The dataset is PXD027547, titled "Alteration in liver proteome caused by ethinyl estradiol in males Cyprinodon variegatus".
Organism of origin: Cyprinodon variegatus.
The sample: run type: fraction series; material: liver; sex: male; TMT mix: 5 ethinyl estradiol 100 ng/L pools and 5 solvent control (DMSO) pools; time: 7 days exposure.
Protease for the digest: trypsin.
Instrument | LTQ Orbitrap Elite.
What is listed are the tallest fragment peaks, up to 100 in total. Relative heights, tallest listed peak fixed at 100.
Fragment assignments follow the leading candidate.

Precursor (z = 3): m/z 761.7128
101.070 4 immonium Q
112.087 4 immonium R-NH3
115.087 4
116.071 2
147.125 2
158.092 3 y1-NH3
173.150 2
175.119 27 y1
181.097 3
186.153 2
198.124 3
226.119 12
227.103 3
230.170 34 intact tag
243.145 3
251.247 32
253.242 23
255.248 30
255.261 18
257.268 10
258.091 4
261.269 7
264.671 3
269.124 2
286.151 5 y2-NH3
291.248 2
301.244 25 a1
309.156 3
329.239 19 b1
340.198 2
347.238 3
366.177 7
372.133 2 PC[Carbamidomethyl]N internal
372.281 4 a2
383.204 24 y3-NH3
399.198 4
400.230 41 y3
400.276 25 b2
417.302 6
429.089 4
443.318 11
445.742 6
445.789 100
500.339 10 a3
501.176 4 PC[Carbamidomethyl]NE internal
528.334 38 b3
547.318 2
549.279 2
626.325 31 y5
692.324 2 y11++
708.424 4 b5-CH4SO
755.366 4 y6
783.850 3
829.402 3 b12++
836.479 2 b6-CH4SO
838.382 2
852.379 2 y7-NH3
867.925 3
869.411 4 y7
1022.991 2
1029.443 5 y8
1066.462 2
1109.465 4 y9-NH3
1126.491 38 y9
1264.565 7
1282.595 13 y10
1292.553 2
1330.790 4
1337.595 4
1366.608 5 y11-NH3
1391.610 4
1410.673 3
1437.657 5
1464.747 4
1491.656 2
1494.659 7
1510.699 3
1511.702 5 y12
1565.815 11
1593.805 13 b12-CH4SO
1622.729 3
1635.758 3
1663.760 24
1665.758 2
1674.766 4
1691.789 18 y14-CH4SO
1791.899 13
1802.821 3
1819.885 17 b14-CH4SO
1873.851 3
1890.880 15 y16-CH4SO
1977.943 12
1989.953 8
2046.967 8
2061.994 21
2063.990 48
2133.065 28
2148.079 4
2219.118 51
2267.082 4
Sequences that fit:
  [TMT6plex]-VAQPM[Oxidation]QTRPC[Carbamidomethyl]NEPEPQR (confidence 99%)
Chemical formula: C91[13C]4H156N29[15N]O31S2; Error: +2.9 ppm; Bonds covered: 13 of 16; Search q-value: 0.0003; Measured neutral mass: 2282.117 Da; Residues the ladder does not order: P4-M5, P13-E14, P15-Q16